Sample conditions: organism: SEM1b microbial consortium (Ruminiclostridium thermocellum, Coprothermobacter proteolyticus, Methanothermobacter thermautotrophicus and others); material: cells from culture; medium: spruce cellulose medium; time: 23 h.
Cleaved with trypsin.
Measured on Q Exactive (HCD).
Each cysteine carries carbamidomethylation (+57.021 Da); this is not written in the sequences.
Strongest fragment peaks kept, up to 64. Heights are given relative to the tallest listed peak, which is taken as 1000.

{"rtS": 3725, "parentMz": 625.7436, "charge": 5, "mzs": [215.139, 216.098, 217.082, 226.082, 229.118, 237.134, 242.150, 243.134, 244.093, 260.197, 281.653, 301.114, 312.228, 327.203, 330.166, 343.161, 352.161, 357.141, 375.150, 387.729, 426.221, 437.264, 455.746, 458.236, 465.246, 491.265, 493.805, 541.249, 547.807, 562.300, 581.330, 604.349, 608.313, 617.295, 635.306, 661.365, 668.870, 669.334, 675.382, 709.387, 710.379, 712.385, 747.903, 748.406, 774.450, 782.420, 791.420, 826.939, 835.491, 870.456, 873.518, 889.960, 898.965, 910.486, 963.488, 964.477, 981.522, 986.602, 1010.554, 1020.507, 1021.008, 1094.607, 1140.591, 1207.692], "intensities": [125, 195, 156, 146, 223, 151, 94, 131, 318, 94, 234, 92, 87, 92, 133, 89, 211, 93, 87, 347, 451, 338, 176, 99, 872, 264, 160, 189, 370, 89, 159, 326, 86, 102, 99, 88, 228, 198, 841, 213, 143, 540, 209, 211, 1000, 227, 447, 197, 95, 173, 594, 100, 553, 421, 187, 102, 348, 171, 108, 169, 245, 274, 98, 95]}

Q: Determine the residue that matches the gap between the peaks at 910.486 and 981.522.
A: gap=71.036; residue=alanine (A); residue mass=71.037

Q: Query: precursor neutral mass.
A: Applying (m/z − 1.00728) × 5 yields 3123.682 Da.

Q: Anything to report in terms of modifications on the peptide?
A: No reportable modification.

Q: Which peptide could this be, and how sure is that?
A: HVDIPLVVLVNEGSASASEILAGAIKDHNR (prob. 99%)

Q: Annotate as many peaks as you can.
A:
426.221: y3
541.249: y4
782.420: y6
910.486: y8
455.746: y8^2
981.522: y9
491.265: y9^2
1094.607: y10
547.807: y10^2
1207.692: y11
604.349: y11^2
668.870: y12^2
712.385: y13^2
747.903: y14^2
791.420: y15^2
826.939: y16^2
870.456: y17^2
898.965: y18^2
963.488: y19^2
1020.507: y20^2
237.134: b2
352.161: b3
465.246: b4
562.300: b5
281.653: b5^2
675.382: b6
774.450: b7
387.729: b7^2
873.518: b8
437.264: b8^2
986.602: b9
493.805: b9^2
889.960: y18-H2O^2
215.139: EI-CO internal
216.098: GSA internal
217.082: SE internal
226.082: NE-H2O internal
229.118: DI internal
242.150: LAG internal
243.134: EI internal
244.093: NE internal
301.114: NEG internal
312.228: LVV internal
327.203: LVN internal
330.166: SEI internal
343.161: VNE internal
375.150: SASE internal
748.406: y14^2 M+1
1021.008: y20^2 M+1

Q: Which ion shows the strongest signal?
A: It is b7 at m/z 774.450: the first 7 residues (HVDIPLV), charge 1+.

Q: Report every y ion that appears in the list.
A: y3, y4, y6, y8, y9, y10, y11, y12, y13, y14, y15, y16, y17, y18, y19 and y20.

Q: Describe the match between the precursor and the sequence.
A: Calculated m/z: 625.7408; error: +4.5 ppm.